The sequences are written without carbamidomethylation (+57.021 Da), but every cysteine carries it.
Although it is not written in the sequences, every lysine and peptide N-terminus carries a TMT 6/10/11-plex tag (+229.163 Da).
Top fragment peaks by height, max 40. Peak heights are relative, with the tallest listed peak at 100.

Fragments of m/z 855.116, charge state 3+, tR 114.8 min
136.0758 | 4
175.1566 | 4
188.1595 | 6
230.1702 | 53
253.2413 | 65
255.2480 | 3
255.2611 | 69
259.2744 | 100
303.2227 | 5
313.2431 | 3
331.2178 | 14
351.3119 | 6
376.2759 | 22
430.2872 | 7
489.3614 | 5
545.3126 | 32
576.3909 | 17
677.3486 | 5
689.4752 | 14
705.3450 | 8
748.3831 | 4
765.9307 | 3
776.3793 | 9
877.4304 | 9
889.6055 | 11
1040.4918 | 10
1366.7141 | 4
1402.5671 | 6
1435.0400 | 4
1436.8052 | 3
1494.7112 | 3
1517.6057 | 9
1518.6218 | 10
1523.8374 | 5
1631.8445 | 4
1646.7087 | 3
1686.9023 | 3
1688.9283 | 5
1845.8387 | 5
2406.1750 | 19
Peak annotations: 376.2759 = y1 +K; 489.3614 = y2 +I; 576.3909 = y3 +S; 689.4752 = y4 +L; 1436.8052 = y8; 1523.8374 = y9 +S; 1686.9023 = y10 +Y; 331.2178 = b1 +T; 430.2872 = b2 +V; 545.3126 = b3 +D; 705.3450 = b4 +C; 776.3793 = b5 +A; 877.4304 = b6 +T; 1040.4918 = b7 +Y; 1402.5671 = b10 +SCD; 1517.6057 = b11 +D; 303.2227 = a1; 677.3486 = a4; 748.3831 = a5; 136.0758 = imm Y; 230.1702 = intact tag; 1518.6218 = b11 isotope
Putative peptide: TVDCATYSCDDKLSIK (confident, 99%)
Mods: only the fixed ones; Intensity explained: 45%; Cleavages seen: 14 of 15; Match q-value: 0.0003; Protein: Uncharacterized protein (MGAL_10B061575, A0A8B6EA84); Measured neutral mass: 2562.326 Da

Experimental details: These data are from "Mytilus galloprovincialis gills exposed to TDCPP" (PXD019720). Source organism: Mytilus galloprovincialis. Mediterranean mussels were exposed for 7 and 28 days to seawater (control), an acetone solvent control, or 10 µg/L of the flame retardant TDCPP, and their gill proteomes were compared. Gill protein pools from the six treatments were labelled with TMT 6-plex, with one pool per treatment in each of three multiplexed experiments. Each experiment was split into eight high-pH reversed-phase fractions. Experimental condition: run type: fraction series; material: gills; mixed conditions: control, solvent control (acetone) and TDCPP 10 µg/L at 7 and 28 days; extract: high pH reversed-phase peptide fraction; fraction: fraction 4. For digestion, trypsin was used. Measurements were performed with LTQ Orbitrap Elite as the instrument.